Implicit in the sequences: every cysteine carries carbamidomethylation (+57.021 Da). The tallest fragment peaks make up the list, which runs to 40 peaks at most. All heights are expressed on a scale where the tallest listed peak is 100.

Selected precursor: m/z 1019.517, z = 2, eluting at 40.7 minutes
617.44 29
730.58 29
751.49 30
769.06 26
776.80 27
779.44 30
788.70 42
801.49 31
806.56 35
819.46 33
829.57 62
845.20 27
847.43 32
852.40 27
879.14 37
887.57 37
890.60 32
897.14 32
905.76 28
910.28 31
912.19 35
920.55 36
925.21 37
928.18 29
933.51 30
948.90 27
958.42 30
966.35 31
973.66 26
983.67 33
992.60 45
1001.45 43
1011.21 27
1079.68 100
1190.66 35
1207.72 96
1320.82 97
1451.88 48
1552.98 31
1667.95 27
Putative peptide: GAIEDTMLQSYVLNAVASR
Confidence: high
Also possible: none in contention
Modifications: none
Calculated monoisotopic mass: 2037.0201 Da
Share of listed intensity explained: 39%
Neutral mass: 2037.019 Da
Peaks accounted for: 617.44 = y6; 730.58 = y7; 829.57 = y8; 992.60 = y9; 1079.68 = y10; 1207.72 = y11; 1320.82 = y12; 1451.88 = y13; 1552.98 = y14; 776.80 = y14++; 1667.95 = y15

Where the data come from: Sample details: run type: fraction series; organism: Candidatus Nanohaloarchaeum antarcticus with Halorubrum lacusprofundi (enrichment co-culture); material: cells (whole cell protein extract); extract: SDS-PAGE gel slice, in-gel trypsin digest; fraction: gel slice 95-175 kDa. Digestion of the proteins employed trypsin. Run on Orbitrap Fusion Lumos. Low-resolution MS/MS; allow 0.5 m/z on fragment masses.